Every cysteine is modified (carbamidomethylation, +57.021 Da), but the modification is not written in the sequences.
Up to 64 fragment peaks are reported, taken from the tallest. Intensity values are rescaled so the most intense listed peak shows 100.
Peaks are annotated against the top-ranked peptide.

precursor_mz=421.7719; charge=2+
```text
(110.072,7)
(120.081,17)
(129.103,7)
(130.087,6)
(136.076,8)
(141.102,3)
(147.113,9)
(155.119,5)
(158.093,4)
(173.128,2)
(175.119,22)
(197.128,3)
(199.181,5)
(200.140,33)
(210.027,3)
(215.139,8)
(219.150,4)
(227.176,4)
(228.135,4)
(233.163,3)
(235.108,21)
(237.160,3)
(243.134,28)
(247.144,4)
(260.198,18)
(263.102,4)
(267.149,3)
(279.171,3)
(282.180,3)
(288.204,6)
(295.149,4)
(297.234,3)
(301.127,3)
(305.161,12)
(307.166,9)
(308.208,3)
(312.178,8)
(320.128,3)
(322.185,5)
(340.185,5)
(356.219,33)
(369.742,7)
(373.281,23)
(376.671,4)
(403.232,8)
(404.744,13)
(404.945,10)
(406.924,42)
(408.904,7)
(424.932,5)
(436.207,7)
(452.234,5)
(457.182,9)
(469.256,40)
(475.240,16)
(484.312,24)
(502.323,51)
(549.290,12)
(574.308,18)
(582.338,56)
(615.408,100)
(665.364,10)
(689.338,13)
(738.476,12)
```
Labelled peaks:
  615.408 y5
  502.323 y4
  356.219 internal LLE
  200.140 a2
  484.312 y4-H2O
  373.281 y3
  260.198 y2
  147.113 y1
  129.103 y1-H2O
  130.087 y1-NH3
  228.135 b2
  308.208 y5++
Best match: NLLELLK
Reliability: 95%
PTMs: none
Calculated monoisotopic mass: 841.5273 Da
Matched intensity: 37%
Bond coverage: 5 of 6
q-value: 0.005
Protein: 5'-3' exonuclease, putative (BN1205_102920, B6KFS2)
Protein positions: 1925-1931
Taxon: Toxoplasma gondii
Precursor neutral mass: 841.529 Da
Residues whose order the peaks leave open: N1-L2

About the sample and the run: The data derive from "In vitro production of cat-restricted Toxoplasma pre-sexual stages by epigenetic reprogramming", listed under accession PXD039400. Species listed for the study: Homo sapiens and Toxoplasma gondii RH. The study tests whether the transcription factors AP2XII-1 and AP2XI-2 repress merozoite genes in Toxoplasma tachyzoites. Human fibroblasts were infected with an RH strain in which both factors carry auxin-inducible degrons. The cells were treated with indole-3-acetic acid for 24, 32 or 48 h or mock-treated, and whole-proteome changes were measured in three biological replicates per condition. Sample details: strain: RH AP2XII-1 mAID / AP2XI-2 mAID; material: infected human foreskin fibroblast cells; genotype: AP2XII-1 and AP2XI-2 conditional double knockdown (auxin-inducible degron); treatment: indole-3-acetic acid (AP2 depletion); time: 48 h; medium: DMEM with 10% fetal bovine serum. Protein cleavage by trypsin. Acquired on Q Exactive HF.